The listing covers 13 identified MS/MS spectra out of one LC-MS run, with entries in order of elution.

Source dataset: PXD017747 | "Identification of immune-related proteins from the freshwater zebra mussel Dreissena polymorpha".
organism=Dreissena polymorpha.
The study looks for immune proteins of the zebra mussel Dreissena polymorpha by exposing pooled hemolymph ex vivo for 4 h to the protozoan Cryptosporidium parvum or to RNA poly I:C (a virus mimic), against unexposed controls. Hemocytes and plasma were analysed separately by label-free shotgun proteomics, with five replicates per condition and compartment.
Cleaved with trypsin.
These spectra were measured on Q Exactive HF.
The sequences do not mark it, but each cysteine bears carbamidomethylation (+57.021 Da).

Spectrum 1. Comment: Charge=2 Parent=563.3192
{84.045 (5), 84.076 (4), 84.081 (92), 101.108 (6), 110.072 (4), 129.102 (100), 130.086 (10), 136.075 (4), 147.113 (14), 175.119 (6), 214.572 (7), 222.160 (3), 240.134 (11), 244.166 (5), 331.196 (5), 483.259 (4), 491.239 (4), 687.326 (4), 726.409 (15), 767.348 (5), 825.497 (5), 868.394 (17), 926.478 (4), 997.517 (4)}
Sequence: KAAEPGVAASPK (prob. 0.99)
Elemental formula: C49H84N14O16
Theoretical neutral mass: 1124.6190 Da
Share of listed intensity explained: 76%
Bond coverage: 6 of 11
Order taken from the database: A3-E4, P5-A9
Identified fragments: 84.045: imm(E-H2O), 84.081: imm(K-NH3), 101.108: a1, 129.102: y1-H2O, 130.086: y1-NH3, 147.113: y1, 244.166: y2, 331.196: y3, 726.409: y8, 926.478: y10, 997.517: y11

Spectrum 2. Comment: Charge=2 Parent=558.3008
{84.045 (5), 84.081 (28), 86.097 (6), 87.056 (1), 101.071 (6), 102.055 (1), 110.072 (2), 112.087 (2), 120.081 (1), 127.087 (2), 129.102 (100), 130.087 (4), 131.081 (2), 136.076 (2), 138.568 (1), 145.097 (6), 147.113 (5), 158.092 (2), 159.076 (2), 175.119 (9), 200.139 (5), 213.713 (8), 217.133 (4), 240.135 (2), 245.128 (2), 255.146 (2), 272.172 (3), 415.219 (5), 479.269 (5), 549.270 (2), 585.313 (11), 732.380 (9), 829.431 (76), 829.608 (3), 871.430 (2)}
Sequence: SAKPFGGQAPR (prob. 0.99)
Elemental formula: C49H78N16O14
Theoretical neutral mass: 1114.5883 Da
Share of listed intensity explained: 51%
Bond coverage: 6 of 10
Order taken from the database: S1-A2, G6-A9
Identified fragments: 84.045: imm(Q-NH3), 84.081: imm(K-NH3), 101.071: imm(Q), 112.087: imm(R-NH3), 120.081: imm(F), 131.081: a2, 158.092: y1-NH3, 159.076: b2, 175.119: y1, 255.146: y2-NH3, 272.172: y2, 415.219: y8++, 479.269: y9++, 585.313: y6, 732.380: y7, 829.431: y8

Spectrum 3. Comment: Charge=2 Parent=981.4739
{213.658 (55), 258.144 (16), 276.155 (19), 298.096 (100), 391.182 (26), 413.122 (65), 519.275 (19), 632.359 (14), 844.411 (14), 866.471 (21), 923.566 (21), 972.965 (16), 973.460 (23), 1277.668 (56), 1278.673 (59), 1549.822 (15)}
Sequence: CHDGSKPSQVAYLKDEK (prob. 0.99)
Elemental formula: C83H132N24O29S
Theoretical neutral mass: 1960.9313 Da
Share of listed intensity explained: 79%
Bond coverage: 7 of 16
Order taken from the database: C1-H2, G4-K6, P7-Y12, E16-K17
Identified fragments: 258.144: y2-H2O, 276.155: y2, 298.096: b2, 391.182: y3, 413.122: b3, 519.275: y4, 632.359: y5, 972.965: precursor-NH3++, 973.460: precursor-NH3++ isotope, 1277.668: y11, 1278.673: y11 isotope, 1549.822: y14

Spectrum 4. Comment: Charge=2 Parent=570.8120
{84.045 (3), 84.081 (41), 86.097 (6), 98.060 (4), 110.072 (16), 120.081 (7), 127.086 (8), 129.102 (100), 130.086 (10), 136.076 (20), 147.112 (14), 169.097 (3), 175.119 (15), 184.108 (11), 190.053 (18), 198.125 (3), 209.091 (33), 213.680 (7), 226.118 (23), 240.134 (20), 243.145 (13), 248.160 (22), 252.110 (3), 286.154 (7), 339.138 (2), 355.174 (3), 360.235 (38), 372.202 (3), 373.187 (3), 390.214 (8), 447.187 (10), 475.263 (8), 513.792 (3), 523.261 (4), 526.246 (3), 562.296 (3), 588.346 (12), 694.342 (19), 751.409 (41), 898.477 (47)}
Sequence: NKFYLDKGR (prob. 0.99)
Elemental formula: C52H81N15O14
Theoretical neutral mass: 1139.6087 Da
Share of listed intensity explained: 47%
Bond coverage: 7 of 8
Order taken from the database: K7-G8
Identified fragments: 84.081: imm(K-NH3), 86.097: imm(L/I), 120.081: imm(F), 136.076: imm(Y), 175.119: y1, 226.118: b2-NH3, 243.145: b2, 360.235: y3, 372.202: b3-H2O, 373.187: b3-NH3, 390.214: b3, 475.263: y4, 513.792: y8++, 562.296: precursor-NH3++, 588.346: y5, 751.409: y6, 898.477: y7

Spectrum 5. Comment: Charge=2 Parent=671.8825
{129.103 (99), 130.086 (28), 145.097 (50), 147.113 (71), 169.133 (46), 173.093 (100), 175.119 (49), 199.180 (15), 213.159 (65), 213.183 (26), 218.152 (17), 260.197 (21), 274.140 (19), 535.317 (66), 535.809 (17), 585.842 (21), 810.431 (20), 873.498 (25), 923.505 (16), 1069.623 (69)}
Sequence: TATPVKEQEVIK (prob. 0.90)
Elemental formula: C59H103N15O20
Theoretical neutral mass: 1341.7504 Da
Share of listed intensity explained: 76%
Bond coverage: 5 of 11
Order taken from the database: T1-A2, P4-V5, K6-V10
Identified fragments: 129.103: y1-H2O, 130.086: y1-NH3, 145.097: a2, 147.113: y1, 173.093: b2, 213.159: VI internal, 260.197: y2, 274.140: b3, 535.317: y9++, 585.842: y10++, 873.498: y7, 1069.623: y9

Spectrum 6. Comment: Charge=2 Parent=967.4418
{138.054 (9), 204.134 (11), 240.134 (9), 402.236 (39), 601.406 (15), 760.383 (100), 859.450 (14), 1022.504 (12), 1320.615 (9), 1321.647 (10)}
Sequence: YEKEM[Oxidation]TNYVPSSSPTGK (prob. 0.90)
Elemental formula: C83H128N20O31S
Theoretical neutral mass: 1932.8775 Da
Share of listed intensity explained: 77%
Bond coverage: 5 of 16
Order taken from the database: Y1-N7, P10-S13, P14-T15, G16-K17
Identified fragments: 204.134: y2, 402.236: y4, 760.383: y8, 859.450: y9, 1022.504: y10

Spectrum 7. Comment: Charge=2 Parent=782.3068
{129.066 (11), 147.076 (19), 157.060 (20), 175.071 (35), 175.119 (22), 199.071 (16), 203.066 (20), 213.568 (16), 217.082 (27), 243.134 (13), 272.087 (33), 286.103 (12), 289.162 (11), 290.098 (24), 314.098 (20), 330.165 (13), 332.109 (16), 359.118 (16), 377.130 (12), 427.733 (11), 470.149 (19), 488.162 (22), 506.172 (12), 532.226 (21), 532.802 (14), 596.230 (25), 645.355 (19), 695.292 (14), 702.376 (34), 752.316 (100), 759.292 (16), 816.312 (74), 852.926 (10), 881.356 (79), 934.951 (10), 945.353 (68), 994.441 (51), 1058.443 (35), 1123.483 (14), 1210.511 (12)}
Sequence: SSDSELEGYCM[Oxidation]NR (prob. 0.99)
Elemental formula: C60H94N18O27S2
Theoretical neutral mass: 1562.5977 Da
Share of listed intensity explained: 84%
Bond coverage: 10 of 12
Order taken from the database: C10-M11
Identified fragments: 147.076: a2, 157.060: b2-H2O, 175.071: b2, 175.119: y1, 199.071: SE-H2O internal, 203.066: SD internal, 217.082: SE internal, 243.134: EL internal, 272.087: b3-H2O, 289.162: y2, 290.098: b3, 314.098: DSE-H2O internal, 330.165: SEL internal, 332.109: DSE internal, 359.118: b4-H2O, 377.130: b4, 488.162: b5-H2O, 506.172: b5, 532.226: y4-CH4SO, 596.230: y4, 695.292: y5-CH4SO, 752.316: y6-CH4SO, 759.292: y5, 816.312: y6, 881.356: y7-CH4SO, 945.353: y7, 994.441: y8-CH4SO, 1058.443: y8, 1123.483: y9-CH4SO, 1210.511: y10-CH4SO

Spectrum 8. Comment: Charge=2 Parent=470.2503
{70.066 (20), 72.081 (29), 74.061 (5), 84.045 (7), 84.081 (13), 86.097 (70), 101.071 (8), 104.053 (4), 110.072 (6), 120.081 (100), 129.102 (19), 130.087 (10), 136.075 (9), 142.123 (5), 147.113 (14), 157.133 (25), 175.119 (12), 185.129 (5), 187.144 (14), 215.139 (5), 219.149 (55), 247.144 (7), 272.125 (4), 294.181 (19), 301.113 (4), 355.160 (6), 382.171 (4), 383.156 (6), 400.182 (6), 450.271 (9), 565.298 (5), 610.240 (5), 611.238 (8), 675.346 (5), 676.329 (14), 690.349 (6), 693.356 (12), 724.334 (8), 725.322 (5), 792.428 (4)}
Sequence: FVQDGVFK (prob. 0.99)
Elemental formula: C45H66N10O12
Theoretical neutral mass: 938.4862 Da
Share of listed intensity explained: 60%
Bond coverage: 6 of 7
Order taken from the database: G5-V6
Identified fragments: 72.081: imm(V), 84.045: imm(Q-NH3), 84.081: imm(K-NH3), 101.071: imm(Q), 120.081: imm(F), 129.102: y1-H2O, 130.087: y1-NH3, 147.113: y1, 219.149: a2, 247.144: b2, 272.125: DGV internal, 294.181: y2, 301.113: QDG internal, 400.182: VQDG internal, 450.271: y4, 565.298: y5, 675.346: y6-H2O, 676.329: y6-NH3, 693.356: y6, 792.428: y7

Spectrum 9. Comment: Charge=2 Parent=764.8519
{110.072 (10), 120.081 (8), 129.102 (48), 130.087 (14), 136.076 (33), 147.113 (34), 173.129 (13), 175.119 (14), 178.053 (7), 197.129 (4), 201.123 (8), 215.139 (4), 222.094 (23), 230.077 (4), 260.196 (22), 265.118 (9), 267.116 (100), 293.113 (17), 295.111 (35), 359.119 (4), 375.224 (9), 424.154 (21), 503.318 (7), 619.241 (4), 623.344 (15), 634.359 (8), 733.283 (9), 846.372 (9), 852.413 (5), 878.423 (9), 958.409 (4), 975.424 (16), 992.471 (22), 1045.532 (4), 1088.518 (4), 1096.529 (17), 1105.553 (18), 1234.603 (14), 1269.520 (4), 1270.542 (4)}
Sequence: MYELNDEMKDIK (prob. 0.99)
Elemental formula: C65H105N15O23S2
Theoretical neutral mass: 1527.6949 Da
Share of listed intensity explained: 70%
Bond coverage: 9 of 11
Order taken from the database: M1-Y2, D6-E7
Identified fragments: 129.102: y1-H2O, 130.087: y1-NH3, 136.076: imm(Y), 147.113: y1, 230.077: ND internal, 260.196: y2, 265.118: YE-CO internal, 267.116: a2, 293.113: YE internal, 295.111: b2, 359.119: NDE internal, 375.224: y3, 424.154: b3, 503.318: y4, 634.359: y5, 878.423: y7, 992.471: y8, 1105.553: y9, 1234.603: y10, 1269.520: b10

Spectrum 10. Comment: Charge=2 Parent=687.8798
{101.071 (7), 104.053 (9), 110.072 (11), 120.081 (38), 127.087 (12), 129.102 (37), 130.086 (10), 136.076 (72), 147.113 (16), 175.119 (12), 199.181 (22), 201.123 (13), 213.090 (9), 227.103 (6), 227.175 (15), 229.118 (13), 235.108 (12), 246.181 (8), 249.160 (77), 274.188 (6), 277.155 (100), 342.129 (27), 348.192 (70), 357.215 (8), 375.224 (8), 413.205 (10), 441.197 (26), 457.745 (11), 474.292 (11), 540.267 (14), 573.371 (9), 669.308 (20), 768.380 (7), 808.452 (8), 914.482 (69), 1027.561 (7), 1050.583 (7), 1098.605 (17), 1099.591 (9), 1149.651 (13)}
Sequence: IYALPEDVVEVK (prob. 0.99)
Elemental formula: C64H103N13O20
Theoretical neutral mass: 1373.7442 Da
Share of listed intensity explained: 76%
Bond coverage: 7 of 11
Order taken from the database: I1-Y2, P5-V8
Identified fragments: 129.102: y1-H2O, 130.086: y1-NH3, 136.076: imm(Y), 147.113: y1, 201.123: VE-CO internal, 227.103: PE internal, 229.118: VE internal, 235.108: YA internal, 246.181: y2, 249.160: a2, 277.155: b2, 342.129: PED internal, 348.192: b3, 357.215: y3-H2O, 375.224: y3, 441.197: PEDV internal, 457.745: y8++, 474.292: y4, 540.267: PEDVV internal, 669.308: PEDVVE internal, 914.482: y8, 1027.561: y9, 1098.605: y10

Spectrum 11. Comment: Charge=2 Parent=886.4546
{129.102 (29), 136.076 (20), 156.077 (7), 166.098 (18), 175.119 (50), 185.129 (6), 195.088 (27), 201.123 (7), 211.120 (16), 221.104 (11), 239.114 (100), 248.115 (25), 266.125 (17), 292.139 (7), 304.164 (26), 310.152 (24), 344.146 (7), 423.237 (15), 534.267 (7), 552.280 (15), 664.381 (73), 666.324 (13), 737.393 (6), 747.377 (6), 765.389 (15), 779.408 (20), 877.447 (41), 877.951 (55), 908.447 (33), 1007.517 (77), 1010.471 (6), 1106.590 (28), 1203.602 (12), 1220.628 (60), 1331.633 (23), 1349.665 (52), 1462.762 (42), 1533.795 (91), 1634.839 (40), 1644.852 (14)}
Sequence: HTALENVVEDYAGVVR (prob. 0.99)
Elemental formula: C77H122N22O26
Theoretical neutral mass: 1770.8901 Da
Share of listed intensity explained: 83%
Bond coverage: 11 of 15
Order taken from the database: Y11-V15
Identified fragments: 136.076: imm(Y), 175.119: y1, 185.129: AL internal, 211.120: a2, 221.104: b2-H2O, 239.114: b2, 292.139: b3-H2O, 310.152: b3, 344.146: VED internal, 423.237: b4, 534.267: b5-H2O, 552.280: b5, 664.381: y6, 666.324: b6, 737.393: a7, 747.377: b7-H2O, 765.389: b7, 779.408: y7, 877.447: precursor-H2O++, 877.951: precursor-NH3++, 908.447: y8, 1007.517: y9, 1106.590: y10, 1203.602: y11-NH3, 1220.628: y11, 1349.665: y12, 1462.762: y13, 1533.795: y14, 1634.839: y15

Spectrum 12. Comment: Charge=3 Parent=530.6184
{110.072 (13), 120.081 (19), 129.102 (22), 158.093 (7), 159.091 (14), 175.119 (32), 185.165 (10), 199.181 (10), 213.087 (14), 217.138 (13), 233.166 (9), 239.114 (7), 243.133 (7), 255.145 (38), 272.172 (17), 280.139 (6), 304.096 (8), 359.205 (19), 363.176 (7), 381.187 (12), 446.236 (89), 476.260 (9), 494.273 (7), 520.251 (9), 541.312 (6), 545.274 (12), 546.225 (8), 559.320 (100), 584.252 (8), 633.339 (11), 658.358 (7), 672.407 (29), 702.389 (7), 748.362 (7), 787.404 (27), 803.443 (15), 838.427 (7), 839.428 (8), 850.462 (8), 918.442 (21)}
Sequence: LKGDMLEMILSSPR (prob. 0.98)
Elemental formula: C68H120N18O21S2
Theoretical neutral mass: 1588.8317 Da
Share of listed intensity explained: 64%
Bond coverage: 9 of 13
Order taken from the database: L1-M5
Identified fragments: 158.093: y1-NH3, 175.119: y1, 243.133: LE internal, 255.145: y2-NH3, 272.172: y2, 304.096: GDM internal, 359.205: y3, 446.236: y4, 541.312: y5-H2O, 545.274: b5, 559.320: y5, 658.358: b6, 672.407: y6, 787.404: b7, 803.443: y7, 918.442: b8

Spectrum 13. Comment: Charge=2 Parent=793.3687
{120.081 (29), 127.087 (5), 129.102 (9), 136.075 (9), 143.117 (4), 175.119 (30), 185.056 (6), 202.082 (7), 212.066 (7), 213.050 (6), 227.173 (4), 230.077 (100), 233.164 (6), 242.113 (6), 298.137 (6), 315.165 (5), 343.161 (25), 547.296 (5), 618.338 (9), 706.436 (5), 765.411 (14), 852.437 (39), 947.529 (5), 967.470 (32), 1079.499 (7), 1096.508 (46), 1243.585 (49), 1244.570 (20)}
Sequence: DNLFEDSFAQIMR (prob. 0.99)
Elemental formula: C69H104N18O23S
Theoretical neutral mass: 1584.7242 Da
Share of listed intensity explained: 81%
Bond coverage: 9 of 12
Order taken from the database: D1-N2, Q10-M12
Identified fragments: 120.081: imm(F), 175.119: y1, 202.082: a2, 212.066: b2-H2O, 213.050: b2-NH3, 230.077: b2, 315.165: a3, 343.161: b3, 547.296: y4, 618.338: y5, 765.411: y6, 852.437: y7, 967.470: y8, 1096.508: y9, 1243.585: y10